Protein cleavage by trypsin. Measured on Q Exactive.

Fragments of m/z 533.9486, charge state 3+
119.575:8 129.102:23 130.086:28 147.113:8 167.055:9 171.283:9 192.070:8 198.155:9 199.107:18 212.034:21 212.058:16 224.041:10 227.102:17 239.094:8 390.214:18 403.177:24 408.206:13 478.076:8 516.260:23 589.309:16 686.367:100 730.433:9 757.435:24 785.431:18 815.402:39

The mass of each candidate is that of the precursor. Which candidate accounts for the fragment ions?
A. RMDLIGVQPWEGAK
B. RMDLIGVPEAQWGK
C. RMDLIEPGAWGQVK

Option B. In terms of matched b and y ions, the counts are 7 for A, 9 for B and 3 for C.

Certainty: 99%
Annotated peaks: 129.102 is y1-H2O; 130.086 is y1-NH3; 147.113 is y1; 199.107 is internal PE-CO; 227.102 is internal PE; 390.214 is y3; 403.177 is b3; 408.206 is y7²⁺; 516.260 is b4; 589.309 is y5; 686.367 is b6; 757.435 is a7; 785.431 is b7; 815.402 is y7